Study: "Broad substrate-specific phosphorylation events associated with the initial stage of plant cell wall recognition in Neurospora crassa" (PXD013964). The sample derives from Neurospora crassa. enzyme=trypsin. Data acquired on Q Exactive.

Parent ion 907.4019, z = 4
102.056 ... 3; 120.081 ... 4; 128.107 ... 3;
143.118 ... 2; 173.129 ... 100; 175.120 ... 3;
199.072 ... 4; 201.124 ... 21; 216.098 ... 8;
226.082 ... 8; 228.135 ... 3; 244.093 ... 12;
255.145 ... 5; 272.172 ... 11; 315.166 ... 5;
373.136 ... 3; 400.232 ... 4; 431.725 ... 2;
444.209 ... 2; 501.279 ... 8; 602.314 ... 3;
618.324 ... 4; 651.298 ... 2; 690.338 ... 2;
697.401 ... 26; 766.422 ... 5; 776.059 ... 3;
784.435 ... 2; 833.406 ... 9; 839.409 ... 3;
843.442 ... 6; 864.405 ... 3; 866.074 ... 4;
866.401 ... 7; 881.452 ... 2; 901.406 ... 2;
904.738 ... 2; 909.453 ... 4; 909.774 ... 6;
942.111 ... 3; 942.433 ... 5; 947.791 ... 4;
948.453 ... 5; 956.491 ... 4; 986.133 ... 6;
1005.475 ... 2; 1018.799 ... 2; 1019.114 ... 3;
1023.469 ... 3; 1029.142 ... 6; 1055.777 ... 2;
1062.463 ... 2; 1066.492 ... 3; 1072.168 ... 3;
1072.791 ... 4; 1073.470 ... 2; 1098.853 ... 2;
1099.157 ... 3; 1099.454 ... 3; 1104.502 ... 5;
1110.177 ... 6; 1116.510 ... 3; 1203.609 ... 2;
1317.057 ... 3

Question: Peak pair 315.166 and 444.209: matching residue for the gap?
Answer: The gap comes to 129.043. The residue that fits is glutamate (E), residue mass 129.043.

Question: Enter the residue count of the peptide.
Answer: Its length is 31 residues.

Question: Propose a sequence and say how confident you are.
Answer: SLNEEDDIDGDREEPETRPQPPQDS[+79.9663]PVTQPR
Probability: 99%

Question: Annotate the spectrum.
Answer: 102.06 (imm. E); 173.13 (a2); 175.12 (y1); 201.12 (b2); 216.10 (internal NE-CO); 226.08 (internal NE-H2O); 228.14 (internal LN); 244.09 (internal NE); 255.15 (y2-NH3); 272.17 (y2); 315.17 (b3); 373.14 (internal NEE); 400.23 (y3); 444.21 (b4); 501.28 (y4); 602.31 (y11-H3PO4++); 651.30 (y11++); 697.40 (y6); 766.42 (y7-H3PO4); 833.41 (y14-NH3++); 843.44 (y15-H3PO4++); 864.41 (y7); 866.07 (y22+++); 866.40 (y22+++ isotope); 881.45 (y8-H3PO4); 942.11 (y24+++); 948.45 (y16-NH3++); 956.49 (y17-H3PO4++); 1005.48 (y17++); 1018.80 (y26+++); 1203.61 (y11-H3PO4)

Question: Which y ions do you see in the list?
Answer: y1, y2, y3, y4, y6, y7, y11, y17, y22, y24 and y26.